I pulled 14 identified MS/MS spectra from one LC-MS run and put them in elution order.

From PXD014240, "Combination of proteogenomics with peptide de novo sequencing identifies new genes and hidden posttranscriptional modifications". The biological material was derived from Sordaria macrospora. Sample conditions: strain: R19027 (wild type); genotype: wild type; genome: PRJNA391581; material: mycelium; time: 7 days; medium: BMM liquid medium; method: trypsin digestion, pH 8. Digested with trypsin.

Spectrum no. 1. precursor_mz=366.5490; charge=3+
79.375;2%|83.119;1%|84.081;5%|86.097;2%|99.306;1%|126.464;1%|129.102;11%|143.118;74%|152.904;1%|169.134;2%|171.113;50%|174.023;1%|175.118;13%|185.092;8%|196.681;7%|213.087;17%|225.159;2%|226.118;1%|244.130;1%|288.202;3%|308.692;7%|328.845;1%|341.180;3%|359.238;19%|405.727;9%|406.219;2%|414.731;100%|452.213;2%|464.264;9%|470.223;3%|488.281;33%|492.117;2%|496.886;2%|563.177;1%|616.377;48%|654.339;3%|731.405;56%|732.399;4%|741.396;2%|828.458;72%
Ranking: {"VAVPDKEALR": "confident, 99%"}
Modified residues: none
Bonds covered: 8 of 9
Ion assignments: 414.731 -> y7^2+, 143.118 -> a2, 828.458 -> y7, 731.405 -> y6, 171.113 -> b2, 616.377 -> y5, 488.281 -> y4, 359.238 -> y3, 213.087 -> internal PD, 175.118 -> y1, 464.264 -> y8^2+, 185.092 -> internal PD-CO, 308.692 -> y5^2+, 84.081 -> imm(K-NH3), 341.180 -> internal PDK, 470.223 -> internal PDKE, 288.202 -> y2, 406.219 -> y7-NH3^2+, 86.097 -> imm(L/I), 244.130 -> internal DK

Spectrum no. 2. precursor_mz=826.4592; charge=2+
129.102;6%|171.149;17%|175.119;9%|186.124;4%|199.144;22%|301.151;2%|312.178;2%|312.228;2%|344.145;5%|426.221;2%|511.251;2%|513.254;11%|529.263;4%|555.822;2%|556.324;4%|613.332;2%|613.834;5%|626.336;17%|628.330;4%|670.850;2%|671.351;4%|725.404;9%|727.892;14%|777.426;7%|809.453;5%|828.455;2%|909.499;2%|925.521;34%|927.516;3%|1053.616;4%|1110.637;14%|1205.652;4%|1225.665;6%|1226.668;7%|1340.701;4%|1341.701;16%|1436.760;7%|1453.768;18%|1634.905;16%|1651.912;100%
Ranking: {"VVLDDGKVTVLSNHR": "confident, 99%"}
Modified residues: none
Bonds covered: 12 of 14
Ion assignments: 1651.912 -> precursor, 925.521 -> y8, 199.144 -> b2, 1453.768 -> y13, 171.149 -> a2, 626.336 -> y5, 1110.637 -> y10, 513.254 -> y4, 175.119 -> y1, 725.404 -> y6, 1226.668 -> y11 iso1, 1436.760 -> y13-NH3, 1225.665 -> y11, 344.145 -> internal LDD, 1340.701 -> y12, 186.124 -> internal GK, 1053.616 -> y9, 927.516 -> b9, 312.228 -> b3, 670.850 -> y12^2+, 426.221 -> y3, 312.178 -> y2, 301.151 -> internal DGK, 613.332 -> y11^2+, 555.822 -> y10^2+, 909.499 -> b9-H2O

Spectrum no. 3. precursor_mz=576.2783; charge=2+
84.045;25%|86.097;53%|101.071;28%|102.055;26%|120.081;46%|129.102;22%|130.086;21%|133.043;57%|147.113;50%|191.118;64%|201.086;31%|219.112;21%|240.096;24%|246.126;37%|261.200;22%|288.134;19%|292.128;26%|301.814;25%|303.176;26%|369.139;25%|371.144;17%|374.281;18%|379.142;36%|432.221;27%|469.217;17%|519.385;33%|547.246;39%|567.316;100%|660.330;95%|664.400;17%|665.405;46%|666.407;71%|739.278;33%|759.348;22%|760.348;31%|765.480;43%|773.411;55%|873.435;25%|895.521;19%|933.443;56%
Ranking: {"AFC(cam)ILDEQR": "confident, 99%"}
Modified residues: carbamidomethylation on C3
Bonds covered: 6 of 8
Ion assignments: 660.330 -> y5, 191.118 -> a2, 133.043 -> imm(C(cam)), 933.443 -> y7, 773.411 -> y6, 86.097 -> imm(L/I), 120.081 -> imm(F), 547.246 -> y4, 379.142 -> b3, 101.071 -> imm(Q), 432.221 -> y3, 102.055 -> imm(E), 303.176 -> y2, 84.045 -> imm(E-H2O), 219.112 -> b2

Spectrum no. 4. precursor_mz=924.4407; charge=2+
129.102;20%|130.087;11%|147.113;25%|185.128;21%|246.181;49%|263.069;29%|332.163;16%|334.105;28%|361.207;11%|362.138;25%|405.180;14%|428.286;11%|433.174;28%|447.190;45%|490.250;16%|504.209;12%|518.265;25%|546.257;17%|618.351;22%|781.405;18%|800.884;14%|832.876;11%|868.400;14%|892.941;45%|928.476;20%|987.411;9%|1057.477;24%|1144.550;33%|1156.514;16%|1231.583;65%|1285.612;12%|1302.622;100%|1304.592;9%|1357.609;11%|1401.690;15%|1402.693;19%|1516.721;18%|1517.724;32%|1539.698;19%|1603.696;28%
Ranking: {"IAM(ox)DVASSEFYKEDVK": "confident, 99%"}
Modified residues: oxidation on M3
Bonds covered: 13 of 15
Ion assignments: 1302.622 -> y11, 1231.583 -> y10, 246.181 -> y2, 447.190 -> b4, 1144.550 -> y9, 1517.724 -> y13 iso1, 263.069 -> internal M(ox)D, 433.174 -> internal AM(ox)DV, 334.105 -> internal AM(ox)D, 362.138 -> internal M(ox)DV, 518.265 -> a5, 147.113 -> y1, 618.351 -> y5, 185.128 -> b2, 928.476 -> y7, 129.102 -> y1-H2O, 1402.693 -> y12 iso1, 781.405 -> y6, 1516.721 -> y13, 546.257 -> b5, 490.250 -> y4, 332.163 -> b3, 1401.690 -> y12, 130.087 -> y1-NH3, 361.207 -> y3

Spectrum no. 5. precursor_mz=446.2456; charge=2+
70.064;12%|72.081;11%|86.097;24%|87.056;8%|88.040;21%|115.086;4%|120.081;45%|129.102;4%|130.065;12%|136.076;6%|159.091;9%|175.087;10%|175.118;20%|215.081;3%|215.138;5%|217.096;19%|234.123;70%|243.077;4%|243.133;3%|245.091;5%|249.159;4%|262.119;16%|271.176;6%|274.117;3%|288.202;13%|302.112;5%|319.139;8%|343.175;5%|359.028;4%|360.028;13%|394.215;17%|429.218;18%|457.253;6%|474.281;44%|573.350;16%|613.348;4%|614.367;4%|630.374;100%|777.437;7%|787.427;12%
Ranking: {"NFGVWIR": "confident, 99%"}
Modified residues: none
Bonds covered: 6 of 6
Ion assignments: 630.374 -> y5, 234.123 -> a2, 120.081 -> imm(F), 474.281 -> y3, 86.097 -> imm(L/I), 175.118 -> y1, 262.119 -> b2, 573.350 -> y4, 288.202 -> y2, 72.081 -> imm(V), 159.091 -> imm(W), 87.056 -> a1, 319.139 -> b3, 777.437 -> y6, 457.253 -> y3-NH3, 271.176 -> y2-NH3, 343.175 -> internal GVW, 302.112 -> b3-NH3, 245.091 -> b2-NH3, 613.348 -> y5-NH3

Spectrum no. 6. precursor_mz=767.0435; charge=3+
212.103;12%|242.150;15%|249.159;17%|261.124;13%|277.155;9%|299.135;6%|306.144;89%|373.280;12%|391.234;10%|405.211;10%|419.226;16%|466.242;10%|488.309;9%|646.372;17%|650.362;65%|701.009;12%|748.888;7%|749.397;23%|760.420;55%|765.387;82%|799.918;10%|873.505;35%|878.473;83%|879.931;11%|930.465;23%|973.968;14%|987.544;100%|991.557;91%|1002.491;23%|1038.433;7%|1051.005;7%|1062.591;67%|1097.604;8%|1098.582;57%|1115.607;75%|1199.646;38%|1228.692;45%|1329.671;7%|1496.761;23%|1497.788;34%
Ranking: {"AAGPGSTC(cam)TPAEHALIDALQYR": "probable, 90%"}
Modified residues: carbamidomethylation on C8
Bonds covered: 8 of 21
Ion assignments: 991.557 -> y8, 878.473 -> y7, 765.387 -> y6, 1062.591 -> y9, 650.362 -> y5, 1199.646 -> y10, 1496.761 -> y13, 212.103 -> internal GPG, 466.242 -> y3, 405.211 -> internal LQY, 748.888 -> y13^2+, 299.135 -> internal GPGS

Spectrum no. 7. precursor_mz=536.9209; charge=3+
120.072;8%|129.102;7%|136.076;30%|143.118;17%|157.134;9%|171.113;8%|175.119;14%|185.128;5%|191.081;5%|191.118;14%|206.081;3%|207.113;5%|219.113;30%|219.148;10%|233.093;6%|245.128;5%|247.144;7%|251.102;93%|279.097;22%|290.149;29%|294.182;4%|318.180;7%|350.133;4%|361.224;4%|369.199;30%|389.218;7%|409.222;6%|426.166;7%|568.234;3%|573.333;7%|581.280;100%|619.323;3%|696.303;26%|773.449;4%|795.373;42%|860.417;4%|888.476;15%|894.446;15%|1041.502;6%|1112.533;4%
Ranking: {"DYFAAFVVDPDGHR": "confident, 99%"}
Modified residues: none
Bonds covered: 10 of 13
Ion assignments: 581.280 -> y5, 251.102 -> a2, 795.373 -> y7, 136.076 -> imm(Y), 219.113 -> internal FA, 369.199 -> y3, 290.149 -> internal FAA, 696.303 -> y6, 279.097 -> b2, 894.446 -> y8, 175.119 -> y1, 191.118 -> internal FA-CO, 219.148 -> internal FV-CO, 318.180 -> internal AFV, 389.218 -> internal AAFV, 247.144 -> internal FV, 426.166 -> b3, 1041.502 -> y9, 1112.533 -> y10, 568.234 -> b5

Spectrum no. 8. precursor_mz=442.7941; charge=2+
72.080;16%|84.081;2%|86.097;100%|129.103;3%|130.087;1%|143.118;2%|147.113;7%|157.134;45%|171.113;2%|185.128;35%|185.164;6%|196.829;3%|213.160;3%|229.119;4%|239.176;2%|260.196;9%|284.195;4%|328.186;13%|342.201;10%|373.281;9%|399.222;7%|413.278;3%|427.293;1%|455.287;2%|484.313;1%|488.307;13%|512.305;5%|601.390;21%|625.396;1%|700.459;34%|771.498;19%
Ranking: {"LAVIDLLK": "confident, 99%"}
Modified residues: none
Bonds covered: 7 of 7
Ion assignments: 86.097 -> imm(L/I), 157.134 -> a2, 185.128 -> b2, 700.459 -> y6, 601.390 -> y5, 771.498 -> y7, 72.080 -> imm(V), 328.186 -> internal VID, 488.307 -> y4, 342.201 -> internal IDL, 373.281 -> y3, 260.196 -> y2, 147.113 -> y1, 399.222 -> internal AVID, 185.164 -> internal VI-CO, 512.305 -> b5, 229.119 -> internal ID, 284.195 -> b3, 129.103 -> y1-H2O, 213.160 -> internal VI, 84.081 -> imm(K-NH3), 143.118 -> internal AV-CO, 171.113 -> internal AV, 455.287 -> internal IDLL, 484.313 -> a5, 625.396 -> b6, 130.087 -> y1-NH3

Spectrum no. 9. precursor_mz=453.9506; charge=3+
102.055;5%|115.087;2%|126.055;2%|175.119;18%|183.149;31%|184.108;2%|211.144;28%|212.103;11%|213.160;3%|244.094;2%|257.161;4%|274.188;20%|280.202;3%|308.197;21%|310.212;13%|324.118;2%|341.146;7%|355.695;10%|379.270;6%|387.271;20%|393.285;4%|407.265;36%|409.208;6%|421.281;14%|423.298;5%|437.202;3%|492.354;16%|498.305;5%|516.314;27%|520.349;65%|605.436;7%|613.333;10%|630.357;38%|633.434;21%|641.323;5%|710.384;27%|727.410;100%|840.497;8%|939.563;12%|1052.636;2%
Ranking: {"LPPIVLPNEIVR": "confident, 99%"}
Modified residues: none
Bonds covered: 10 of 11
Ion assignments: 727.410 -> y6, 520.349 -> b5, 630.357 -> y5, 407.265 -> internal PPIV, 183.149 -> a2, 211.144 -> b2, 516.314 -> y4, 710.384 -> y6-NH3, 633.434 -> b6, 308.197 -> b3, 387.271 -> y3, 274.188 -> y2, 175.119 -> y1, 492.354 -> a5, 421.281 -> b4, 310.212 -> internal PIV, 939.563 -> y8, 212.103 -> internal PN, 613.333 -> y5-NH3, 355.695 -> y6-NH3^2+, 840.497 -> y7, 341.146 -> internal PNE, 605.436 -> a6, 102.055 -> imm(E), 423.298 -> internal PIVL, 498.305 -> y4-H2O, 393.285 -> a4, 257.161 -> y2-NH3, 213.160 -> internal IV, 280.202 -> a3, 184.108 -> internal PN-CO, 244.094 -> internal NE

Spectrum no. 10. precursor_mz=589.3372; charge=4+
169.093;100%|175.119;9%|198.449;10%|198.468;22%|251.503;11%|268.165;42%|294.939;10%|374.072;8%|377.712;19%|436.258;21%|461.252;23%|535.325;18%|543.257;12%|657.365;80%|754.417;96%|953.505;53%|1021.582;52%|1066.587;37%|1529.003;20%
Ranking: {"APTPVPLGYGLPAVPAVPPVGAASR": "probable, 90%"}
Modified residues: none
Bonds covered: 6 of 24
Ion assignments: 754.417 -> y8, 657.365 -> y7, 953.505 -> b10, 1021.582 -> y11, 268.165 -> internal PLG, 1066.587 -> b11, 377.712 -> y8^2+, 535.325 -> internal PAVPAV, 175.119 -> y1

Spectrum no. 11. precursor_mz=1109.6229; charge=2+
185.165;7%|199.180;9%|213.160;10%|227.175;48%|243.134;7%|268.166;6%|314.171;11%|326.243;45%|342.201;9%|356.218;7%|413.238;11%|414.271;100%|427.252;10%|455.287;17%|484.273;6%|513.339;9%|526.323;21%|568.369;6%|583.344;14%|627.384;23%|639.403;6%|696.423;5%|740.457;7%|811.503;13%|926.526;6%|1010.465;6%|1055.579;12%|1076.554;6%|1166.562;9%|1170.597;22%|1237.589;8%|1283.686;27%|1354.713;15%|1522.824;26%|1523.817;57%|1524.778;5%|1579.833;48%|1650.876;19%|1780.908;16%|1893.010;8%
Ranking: {"ILVIEAGPAALDEDAINVPGLK": "confident, 98%"}
Modified residues: none
Bonds covered: 15 of 21
Ion assignments: 414.271 -> y4, 227.175 -> b2, 1579.833 -> y16, 326.243 -> b3, 1283.686 -> y12, 1522.824 -> y15, 627.384 -> y6, 1170.597 -> y11, 1650.876 -> y17, 455.287 -> internal LVIE, 1354.713 -> y13, 811.503 -> y8, 1055.579 -> y10, 314.171 -> internal IEA, 413.238 -> internal VIEA, 213.160 -> internal LV, 342.201 -> internal VIE, 199.180 -> a2, 513.339 -> y5, 1893.010 -> y19, 185.165 -> internal LV-CO, 740.457 -> y7, 243.134 -> internal IE, 926.526 -> y9, 568.369 -> b5, 639.403 -> b6, 268.166 -> internal PGL, 696.423 -> b7

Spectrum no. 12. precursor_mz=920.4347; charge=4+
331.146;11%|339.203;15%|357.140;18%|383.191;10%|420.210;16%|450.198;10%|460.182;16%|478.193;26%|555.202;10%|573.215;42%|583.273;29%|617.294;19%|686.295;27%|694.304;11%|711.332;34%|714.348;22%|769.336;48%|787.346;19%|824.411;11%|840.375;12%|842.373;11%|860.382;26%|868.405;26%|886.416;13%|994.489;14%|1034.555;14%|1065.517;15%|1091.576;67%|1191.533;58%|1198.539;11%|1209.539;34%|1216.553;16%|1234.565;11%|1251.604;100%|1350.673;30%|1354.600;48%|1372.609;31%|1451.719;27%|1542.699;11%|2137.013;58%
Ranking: {"AGDSFPEGVTFTYVAPSGDTDLTVC(cam)GLPIQYDASK": "probable, 90%"}
Modified residues: carbamidomethylation on C25
Bonds covered: 14 of 34
Ion assignments: 1251.604 -> y11, 1091.576 -> y10, 2137.013 -> y20, 1191.533 -> b12-H2O, 1354.600 -> b13-H2O, 573.215 -> internal PSGDTD, 711.332 -> y6, 1209.539 -> b12, 1372.609 -> b13, 1350.673 -> y12, 583.273 -> y5, 1451.719 -> y13, 860.382 -> b9, 478.193 -> b5, 617.294 -> y11-H2O^2+, 357.140 -> internal PSGD, 420.210 -> y4, 460.182 -> b5-H2O, 339.203 -> internal PIQ, 1034.555 -> y9, 694.304 -> y6-NH3, 1542.699 -> b15, 824.411 -> y7, 842.373 -> b9-H2O, 331.146 -> internal C(cam)GL, 383.191 -> internal PEGV, 450.198 -> a5

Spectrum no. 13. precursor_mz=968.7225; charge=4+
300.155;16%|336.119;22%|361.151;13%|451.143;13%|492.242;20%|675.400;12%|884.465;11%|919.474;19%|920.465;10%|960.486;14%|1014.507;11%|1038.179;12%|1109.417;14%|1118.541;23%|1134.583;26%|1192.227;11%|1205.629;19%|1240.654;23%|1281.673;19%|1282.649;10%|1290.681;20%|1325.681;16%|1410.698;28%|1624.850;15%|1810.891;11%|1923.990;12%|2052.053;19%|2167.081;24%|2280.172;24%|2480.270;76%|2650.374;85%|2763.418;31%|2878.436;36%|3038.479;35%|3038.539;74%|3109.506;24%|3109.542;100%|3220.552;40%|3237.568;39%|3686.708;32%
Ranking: {"IADGYDQAC(cam)DIAVAELDKIADTIEFSKEDTTNLVK": "confident, 99%"}
Modified residues: carbamidomethylation on C9
Bonds covered: 19 of 34
Ion assignments: 3109.542 -> y28, 2650.374 -> y24, 2480.270 -> y22, 3038.539 -> y27, 3220.552 -> y29-NH3, 3237.568 -> y29, 2878.436 -> y26, 2763.418 -> y25, 1410.698 -> y12, 1134.583 -> y10, 2167.081 -> y19, 2280.172 -> y20, 1240.654 -> y22^2+, 336.119 -> internal DGY, 492.242 -> internal EFSK, 1281.673 -> y11, 919.474 -> y8, 2052.053 -> y18, 300.155 -> b3, 1325.681 -> y24^2+, 1624.850 -> y14, 1109.417 -> b10, 451.143 -> internal DGYD, 675.400 -> y6, 1923.990 -> y17, 1810.891 -> y16

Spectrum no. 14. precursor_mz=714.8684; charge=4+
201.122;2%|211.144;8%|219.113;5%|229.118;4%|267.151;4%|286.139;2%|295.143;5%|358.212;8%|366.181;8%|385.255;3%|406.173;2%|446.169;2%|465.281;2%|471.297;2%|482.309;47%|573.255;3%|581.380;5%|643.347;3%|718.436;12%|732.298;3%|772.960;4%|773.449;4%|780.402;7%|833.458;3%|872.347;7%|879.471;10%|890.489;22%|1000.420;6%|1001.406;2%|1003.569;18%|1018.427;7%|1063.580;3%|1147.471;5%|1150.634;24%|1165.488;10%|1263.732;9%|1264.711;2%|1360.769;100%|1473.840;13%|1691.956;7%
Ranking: {"IDGC(cam)TGQGTQFFALPLFLGDHVPPLR": "confident, 99%"}
Modified residues: carbamidomethylation on C4
Bonds covered: 18 of 25
Ion assignments: 1360.769 -> y12, 482.309 -> y4, 1150.634 -> y10, 890.489 -> y8, 1003.569 -> y9, 1473.840 -> y13, 718.436 -> y6, 1165.488 -> b11, 1263.732 -> y11, 358.212 -> internal PLF, 211.144 -> internal LP, 366.181 -> internal FFA, 1018.427 -> b10, 1691.956 -> y15, 872.347 -> b9-H2O, 1000.420 -> b10-H2O, 295.143 -> internal FF, 1147.471 -> b11-H2O, 581.380 -> y5, 219.113 -> internal FA, 267.151 -> internal FF-CO, 229.118 -> b2, 772.960 -> y14^2+, 732.298 -> b7, 643.347 -> internal PLFLGD, 833.458 -> y7, 385.255 -> y3, 465.281 -> y4-NH3, 1001.406 -> b10-NH3, 446.169 -> b4, 471.297 -> internal LPLF, 201.122 -> a2, 286.139 -> b3